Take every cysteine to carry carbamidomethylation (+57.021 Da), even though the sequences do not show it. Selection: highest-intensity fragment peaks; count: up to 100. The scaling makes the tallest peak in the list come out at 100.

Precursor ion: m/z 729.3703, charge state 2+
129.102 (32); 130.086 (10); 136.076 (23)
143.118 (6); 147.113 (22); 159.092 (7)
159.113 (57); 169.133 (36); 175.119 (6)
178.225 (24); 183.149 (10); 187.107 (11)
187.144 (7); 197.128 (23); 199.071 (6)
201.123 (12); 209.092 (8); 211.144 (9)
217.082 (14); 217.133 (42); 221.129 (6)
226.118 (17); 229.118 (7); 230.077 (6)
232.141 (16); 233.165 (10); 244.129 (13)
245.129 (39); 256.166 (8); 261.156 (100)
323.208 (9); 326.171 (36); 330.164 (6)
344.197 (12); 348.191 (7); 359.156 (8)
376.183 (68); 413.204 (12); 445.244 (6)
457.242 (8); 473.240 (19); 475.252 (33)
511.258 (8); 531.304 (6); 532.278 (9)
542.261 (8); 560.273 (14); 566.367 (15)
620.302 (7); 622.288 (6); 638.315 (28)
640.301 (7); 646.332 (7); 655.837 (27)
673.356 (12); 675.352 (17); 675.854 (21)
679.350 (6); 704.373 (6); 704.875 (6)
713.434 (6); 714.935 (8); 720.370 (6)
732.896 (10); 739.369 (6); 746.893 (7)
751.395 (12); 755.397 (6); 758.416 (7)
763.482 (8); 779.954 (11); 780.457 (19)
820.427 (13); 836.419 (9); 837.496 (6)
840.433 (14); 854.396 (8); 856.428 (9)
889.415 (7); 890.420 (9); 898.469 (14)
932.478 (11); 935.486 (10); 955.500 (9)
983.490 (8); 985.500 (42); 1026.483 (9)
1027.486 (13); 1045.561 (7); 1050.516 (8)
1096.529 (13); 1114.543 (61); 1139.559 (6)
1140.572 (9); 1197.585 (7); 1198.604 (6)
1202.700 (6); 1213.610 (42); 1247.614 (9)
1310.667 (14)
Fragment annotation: 147.11 is y1 +K, 261.16 is y2 +N, 376.18 is y3 +N[+0.9840], 475.25 is y4 +V, 638.32 is y5 +Y, 751.40 is y6 +L, 898.47 is y7 +F, 985.50 is y8 +S, 1114.54 is y9 +E, 1213.61 is y10 +V, 1310.67 is y11 +P, 655.84 is y11 2+, 245.13 is b2 +FP, 344.20 is b3 +V, 473.24 is b4 +E, 560.27 is b5 +S, 820.43 is b7 +FL, 983.49 is b8 +Y, 1197.59 is b10 +VN[+0.9840], 129.10 is y1-H2O, 130.09 is y1-NH3, 244.13 is y2-NH3, 359.16 is y3-NH3, 457.24 is y4-H2O, 1096.53 is y9-H2O, 542.26 is b5-H2O, 217.13 is a2, 445.24 is a4, 532.28 is a5, 955.50 is a8, 720.37 is parent-H2O 2+, 169.13 is int(PV-CO), 197.13 is int(PV), 199.07 is int(ES-H2O), 201.12 is int(VE-CO), 217.08 is int(ES), 229.12 is int(VE), 230.08 is int(N[+0.9840]N), 326.17 is int(PVE), 348.19 is int(SFL), 413.20 is int(PVES), 511.26 is int(SFLY), 673.36 is int(PVESFL), 136.08 is Y immonium, 1198.60 is b10 isotope
What it could be:
1. FPVESFLYVN[+0.9840]NK | almost certain
Modifications: deamidation on N10 | Molecular formula: C70H100N14O20 | Theoretical neutral mass: 1456.7238 Da | Precursor error: +1.5 ppm | Share of listed intensity explained: 63% | Residues whose order the peaks leave open: none

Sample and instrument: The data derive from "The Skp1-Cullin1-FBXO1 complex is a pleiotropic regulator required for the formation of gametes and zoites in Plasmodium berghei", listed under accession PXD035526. The biological source of the sample is Plasmodium berghei anka. Sample details: strain: ANKA; extract: anti-HA co-immunoprecipitation.